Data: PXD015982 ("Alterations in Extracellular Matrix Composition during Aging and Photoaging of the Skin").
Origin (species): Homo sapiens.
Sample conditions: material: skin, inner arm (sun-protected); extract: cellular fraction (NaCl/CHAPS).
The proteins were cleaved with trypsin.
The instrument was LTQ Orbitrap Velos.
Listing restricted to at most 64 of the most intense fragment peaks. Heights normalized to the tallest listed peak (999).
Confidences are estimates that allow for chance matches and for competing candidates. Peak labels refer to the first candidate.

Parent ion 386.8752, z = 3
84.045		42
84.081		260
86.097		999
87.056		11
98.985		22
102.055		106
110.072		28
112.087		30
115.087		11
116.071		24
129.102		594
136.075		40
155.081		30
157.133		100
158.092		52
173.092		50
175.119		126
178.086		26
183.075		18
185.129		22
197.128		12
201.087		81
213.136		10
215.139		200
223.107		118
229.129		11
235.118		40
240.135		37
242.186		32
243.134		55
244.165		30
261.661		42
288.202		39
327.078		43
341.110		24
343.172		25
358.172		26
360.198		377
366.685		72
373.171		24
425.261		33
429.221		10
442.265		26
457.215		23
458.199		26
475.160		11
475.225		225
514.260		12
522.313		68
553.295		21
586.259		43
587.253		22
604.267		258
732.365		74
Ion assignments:
| m/z | ion |
|---|---|
| 84.045 | imm. E-H2O |
| 84.081 | imm. K-NH3 |
| 86.097 | imm. L/I |
| 102.055 | imm. E |
| 112.087 | imm. R-NH3 |
| 157.133 | AL-CO internal |
| 158.092 | y1-NH3 |
| 173.092 | EA-CO internal |
| 175.119 | y1 |
| 183.075 | EA-H2O internal |
| 185.129 | AL internal |
| 201.087 | EA internal |
| 215.139 | a2 |
| 229.129 | y2-NH3 |
| 242.186 | LK internal |
| 243.134 | b2 |
| 343.172 | y4-NH3 |
| 358.172 | y7-NH3++ |
| 360.198 | y4 |
| 366.685 | y7++ |
| 373.171 | KEN[Deamidated] internal |
| 442.265 | EALK internal |
| 458.199 | y5-NH3 |
| 475.225 | y5 |
| 514.260 | y10-H2O++ |
| 586.259 | y6-H2O |
| 604.267 | y6 |
| 732.365 | y7 |
Potential peptides:
  LEALKEN[Deamidated]GGAR: secure
Monoisotopic mass: 1157.6041 Da; Mass error: -0.2 ppm; Share of listed intensity explained: 71%; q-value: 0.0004; Measured neutral mass: 1157.604 Da